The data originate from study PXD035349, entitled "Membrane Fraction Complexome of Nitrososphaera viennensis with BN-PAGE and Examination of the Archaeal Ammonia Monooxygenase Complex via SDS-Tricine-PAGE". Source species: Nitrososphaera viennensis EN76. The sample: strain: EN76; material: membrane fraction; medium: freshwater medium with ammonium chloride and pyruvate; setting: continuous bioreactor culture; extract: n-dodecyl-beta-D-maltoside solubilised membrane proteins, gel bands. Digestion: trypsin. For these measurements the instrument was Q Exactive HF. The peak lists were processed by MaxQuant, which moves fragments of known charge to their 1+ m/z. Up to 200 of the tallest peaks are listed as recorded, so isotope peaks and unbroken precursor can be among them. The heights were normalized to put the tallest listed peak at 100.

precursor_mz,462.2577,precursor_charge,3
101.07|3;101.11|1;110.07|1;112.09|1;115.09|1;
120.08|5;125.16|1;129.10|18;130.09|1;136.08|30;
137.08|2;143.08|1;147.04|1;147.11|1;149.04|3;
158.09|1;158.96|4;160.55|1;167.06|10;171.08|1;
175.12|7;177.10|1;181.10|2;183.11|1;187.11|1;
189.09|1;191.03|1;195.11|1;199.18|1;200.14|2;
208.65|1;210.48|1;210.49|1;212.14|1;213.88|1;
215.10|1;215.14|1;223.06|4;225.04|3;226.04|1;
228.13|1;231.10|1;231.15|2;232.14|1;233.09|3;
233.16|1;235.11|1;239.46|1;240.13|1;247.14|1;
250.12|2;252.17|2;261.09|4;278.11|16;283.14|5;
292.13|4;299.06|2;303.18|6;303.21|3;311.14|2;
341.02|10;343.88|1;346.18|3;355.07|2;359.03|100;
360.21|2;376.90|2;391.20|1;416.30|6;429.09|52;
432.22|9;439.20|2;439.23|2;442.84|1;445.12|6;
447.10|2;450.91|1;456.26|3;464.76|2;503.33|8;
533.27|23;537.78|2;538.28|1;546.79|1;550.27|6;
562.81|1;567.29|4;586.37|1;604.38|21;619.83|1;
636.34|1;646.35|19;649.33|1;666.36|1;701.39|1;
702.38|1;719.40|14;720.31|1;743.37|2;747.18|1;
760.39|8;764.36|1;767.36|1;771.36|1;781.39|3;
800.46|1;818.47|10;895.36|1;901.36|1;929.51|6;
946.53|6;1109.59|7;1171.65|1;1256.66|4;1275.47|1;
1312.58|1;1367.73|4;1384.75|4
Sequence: KFYQVDTSLKR (prob. 0.99)
Molecular formula: C63H101N17O18
Calculated mass: 1383.7510 Da
Intensity explained: 37%
From protein: histidine kinase (NVIE_026350, A0A060HK76)
Location: 726-736
Organism: Nitrososphaera viennensis
Peak assignments: 175.12: y1+ | 303.21: y2+ | 416.30: y3+ | 208.65: y3++ | 503.33: y4+ | 252.17: y4++ | 604.38: y5+ | 719.40: y6+ | 360.21: y6++ | 818.47: y7+ | 946.53: y8+ | 1109.59: y9+ | 1256.66: y10+ | 439.23: b3+ | 567.29: b4+ | 666.36: b5+ | 781.39: b6+ | 391.20: b6++ | 158.09: y1-NH3+ | 200.14: y3-NH3++ | 586.37: y5-H2O+ | 701.39: y6-H2O+ | 702.38: y6-NH3+ | 800.46: y7-H2O+ | 929.51: y8-NH3+ | 464.76: y8-H2O++ | 619.83: y10-H2O++ | 550.27: b4-NH3+ | 649.33: b5-NH3+ | 764.36: b6-NH3+ | 533.27: b9-NH3++ | 101.11: a1+ | 456.26: p-H2O+++ | 1384.75: p+ | 439.20: internal FYQ | 101.07: immonium Q | 112.09: immonium R-NH3 | 120.08: immonium F | 136.08: immonium Y | 137.08: immonium Y iso1